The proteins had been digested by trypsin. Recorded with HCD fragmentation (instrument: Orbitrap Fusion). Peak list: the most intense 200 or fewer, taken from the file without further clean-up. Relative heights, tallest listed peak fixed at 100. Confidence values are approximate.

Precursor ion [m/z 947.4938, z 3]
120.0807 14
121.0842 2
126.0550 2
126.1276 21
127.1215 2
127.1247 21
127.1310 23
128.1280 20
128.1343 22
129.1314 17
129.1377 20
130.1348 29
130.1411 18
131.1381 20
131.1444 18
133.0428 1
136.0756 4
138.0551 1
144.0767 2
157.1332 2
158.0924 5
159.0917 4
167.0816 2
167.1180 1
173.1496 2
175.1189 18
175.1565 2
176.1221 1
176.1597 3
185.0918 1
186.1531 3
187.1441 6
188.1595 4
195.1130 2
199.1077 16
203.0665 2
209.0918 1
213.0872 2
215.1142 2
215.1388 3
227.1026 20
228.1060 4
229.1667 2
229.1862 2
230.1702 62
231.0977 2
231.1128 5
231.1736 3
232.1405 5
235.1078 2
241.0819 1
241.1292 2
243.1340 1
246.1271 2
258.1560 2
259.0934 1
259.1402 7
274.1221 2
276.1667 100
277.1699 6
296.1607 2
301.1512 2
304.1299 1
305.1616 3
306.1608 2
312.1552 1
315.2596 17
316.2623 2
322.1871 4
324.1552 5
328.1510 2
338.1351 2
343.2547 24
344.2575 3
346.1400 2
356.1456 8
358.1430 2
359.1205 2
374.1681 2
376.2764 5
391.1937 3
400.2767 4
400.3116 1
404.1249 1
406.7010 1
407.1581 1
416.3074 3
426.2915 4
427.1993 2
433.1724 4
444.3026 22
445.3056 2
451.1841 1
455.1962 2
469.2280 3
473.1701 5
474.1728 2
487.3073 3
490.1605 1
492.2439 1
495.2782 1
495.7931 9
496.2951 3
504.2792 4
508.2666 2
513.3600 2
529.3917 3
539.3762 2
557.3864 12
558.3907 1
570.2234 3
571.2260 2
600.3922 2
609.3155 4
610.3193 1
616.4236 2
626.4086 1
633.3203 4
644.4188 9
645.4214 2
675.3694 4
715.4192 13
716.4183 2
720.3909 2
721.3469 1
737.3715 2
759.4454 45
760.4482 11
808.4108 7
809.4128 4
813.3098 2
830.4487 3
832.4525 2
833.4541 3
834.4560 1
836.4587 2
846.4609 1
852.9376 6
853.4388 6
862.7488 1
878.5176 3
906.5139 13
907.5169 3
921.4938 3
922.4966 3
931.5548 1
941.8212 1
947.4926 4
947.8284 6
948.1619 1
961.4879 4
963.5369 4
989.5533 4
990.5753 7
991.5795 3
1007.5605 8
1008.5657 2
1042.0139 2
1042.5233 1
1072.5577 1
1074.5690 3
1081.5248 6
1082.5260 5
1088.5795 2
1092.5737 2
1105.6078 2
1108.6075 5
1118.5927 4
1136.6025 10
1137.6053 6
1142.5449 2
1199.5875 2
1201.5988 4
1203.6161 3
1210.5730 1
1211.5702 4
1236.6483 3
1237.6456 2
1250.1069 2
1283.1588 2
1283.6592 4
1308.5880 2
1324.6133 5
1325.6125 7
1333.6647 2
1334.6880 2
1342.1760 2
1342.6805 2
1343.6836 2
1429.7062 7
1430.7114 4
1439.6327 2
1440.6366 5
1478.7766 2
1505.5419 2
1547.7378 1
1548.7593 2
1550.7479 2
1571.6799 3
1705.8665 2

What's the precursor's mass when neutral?
2839.460 Da, obtained as 3 × (m/z − 1.00728).

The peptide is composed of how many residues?
Length: 20 residues.

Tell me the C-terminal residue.
R = arginine.

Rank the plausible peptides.
[+229.1629]-ITLSDFTEPEELMDK[+229.1629]ELDTR
Reliability: 0.99
Alternative assignments: none close

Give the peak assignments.
mz,ion
175.1189,y1
276.1667,y2
391.1937,y3
504.2792,y4
633.3203,y5
990.5753,y6
495.7931,y6++
1105.6078,y7
1236.6483,y8
675.3694,y9++
1478.7766,y10
852.9376,y12++
1142.5449,y17++
343.2547,b1
444.3026,b2
557.3864,b3
644.4188,b4
759.4454,b5
906.5139,b6
1007.5605,b7
1136.6025,b8
1283.1588,b18++
158.0924,y1-NH3
258.1560,y2-H2O
259.1402,y2-NH3
374.1681,y3-NH3
1088.5795,y7-NH3
426.2915,b2-H2O
539.3762,b3-H2O
626.4086,b4-H2O
989.5533,b7-H2O
1118.5927,b8-H2O
315.2596,a1
416.3074,a2
529.3917,a3
616.4236,a4
878.5176,a6
1108.6075,a8
941.8212,parent-NH3+++
947.4926,parent+++
187.1441,int TL-CO
199.1077,int EP-CO
203.0665,int SD
209.0918,int EP-H2O
213.0872,int TE-H2O
215.1388,int TL
227.1026,int EP
231.0977,int TE
241.0819,int EE-H2O
243.1340,int EL
259.0934,int EE
328.1510,int TEP
338.1351,int EPE-H2O
356.1456,int EPE
451.1841,int SDFT
469.2280,int PEEL
487.3073,int K[+229.1629]E
600.3922,int K[+229.1629]EL
715.4192,int DK[+229.1629]EL
120.0807,imm. F
230.1702,tag ion
126.1276,tag reporter
127.1215,tag reporter
127.1247,tag reporter
127.1310,tag reporter
128.1280,tag reporter
128.1343,tag reporter
129.1314,tag reporter
129.1377,tag reporter
130.1348,tag reporter
130.1411,tag reporter
131.1381,tag reporter
131.1444,tag reporter
121.0842,imm. F 13C
176.1221,y1 13C
228.1060,int EP 13C
231.1736,tag ion 13C
277.1699,y2 13C
316.2623,a1 13C
344.2575,b1 13C
445.3056,b2 13C
496.2951,y6++ 13C
558.3907,b3 13C
645.4214,b4 13C
716.4183,int DK[+229.1629]EL 13C
760.4482,b5 13C
853.4388,y12++ 13C
907.5169,b6 13C
947.8284,parent+++ 13C
948.1619,parent+++ 13C2
991.5795,y6 13C
1008.5657,b7 13C
1137.6053,b8 13C
1237.6456,y8 13C
1283.6592,b18++ 13C

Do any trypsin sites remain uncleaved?
Missed sites: 1, after K15.

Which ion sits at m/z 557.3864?
m/z 557.3864 is due to b3, that is, the first 3 residues (ITL), charge 1+.

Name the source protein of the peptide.
VPS10 domain-containing receptor SorCS3 (Sorcs3, D4A2I9), residues 1177 to 1196 (shared; other genes: 1).

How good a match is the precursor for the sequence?
We calculate m/z 947.4928, so the error is +1.0 ppm.